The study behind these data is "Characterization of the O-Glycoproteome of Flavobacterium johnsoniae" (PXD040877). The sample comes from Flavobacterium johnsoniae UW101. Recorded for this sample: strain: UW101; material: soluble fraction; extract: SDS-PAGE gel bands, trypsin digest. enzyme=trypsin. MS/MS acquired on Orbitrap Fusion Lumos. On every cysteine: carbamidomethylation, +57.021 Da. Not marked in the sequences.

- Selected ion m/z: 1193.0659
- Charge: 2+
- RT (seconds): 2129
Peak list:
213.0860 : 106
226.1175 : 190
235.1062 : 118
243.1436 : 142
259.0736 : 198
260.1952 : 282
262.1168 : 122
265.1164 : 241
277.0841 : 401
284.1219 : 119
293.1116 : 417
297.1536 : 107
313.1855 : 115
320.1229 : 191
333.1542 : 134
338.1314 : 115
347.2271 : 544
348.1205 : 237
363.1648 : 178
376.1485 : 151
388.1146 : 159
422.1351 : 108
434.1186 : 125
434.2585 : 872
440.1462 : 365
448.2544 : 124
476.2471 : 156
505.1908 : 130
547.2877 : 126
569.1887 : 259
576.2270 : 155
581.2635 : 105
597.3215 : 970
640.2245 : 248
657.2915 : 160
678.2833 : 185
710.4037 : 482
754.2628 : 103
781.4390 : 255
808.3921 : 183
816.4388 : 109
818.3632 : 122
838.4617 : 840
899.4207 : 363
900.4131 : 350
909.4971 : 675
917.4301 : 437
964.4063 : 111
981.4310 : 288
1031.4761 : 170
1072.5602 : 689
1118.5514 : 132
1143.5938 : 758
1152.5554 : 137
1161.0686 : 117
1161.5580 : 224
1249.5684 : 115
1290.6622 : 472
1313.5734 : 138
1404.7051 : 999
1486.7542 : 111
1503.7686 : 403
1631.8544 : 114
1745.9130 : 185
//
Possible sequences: {"YEM(+15.99)EANKVNFAYAGALYSSIK": 0.99}
Elemental formula: C108H161N25O34S | Theoretical neutral mass: 2384.1358 Da | Precursor mass error: -7.8 ppm | Backbone bonds with an ion: 18 of 20 | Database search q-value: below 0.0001 | Protein: Periplasmic chaperone PpiD (Fjoh_1415, A5FK18) | Protein's organism: Flavobacterium johnsoniae | Precursor neutral mass: 2384.117 Da
Fragment annotation: internal AY 235.1062; internal NK 243.1436; internal EM(+15.99)-H2O 259.0736; y2 260.1952; internal NF 262.1168; a2 265.1164; internal EM(+15.99) 277.0841; b2 293.1116; internal AGAL 313.1855; internal YSS-H2O 320.1229; internal NFA 333.1542; internal YSS 338.1314; y3 347.2271; internal M(+15.99)EA 348.1205; internal AYAG 363.1648; b3-CH4SO 376.1485; b3-H2O 422.1351; y4 434.2585; b3 440.1462; b4-CH4SO 505.1908; b4 569.1887; b5-CH4SO 576.2270; y5 597.3215; b5 640.2245; b11++ 657.2915; y6 710.4037; b6 754.2628; y7 781.4390; y15++ 816.4388; b7-CH4SO 818.3632; y8 838.4617; y9 909.4971; b8-CH4SO 917.4301; b8-NH3 964.4063; b8 981.4310; b9-CH4SO 1031.4761; y10 1072.5602; y11 1143.5938; prec-CH4SO++ 1161.0686; b11-CH4SO 1249.5684; y12 1290.6622; b11 1313.5734; y13 1404.7051; y14-NH3 1486.7542; y14 1503.7686; y15 1631.8544; y16 1745.9130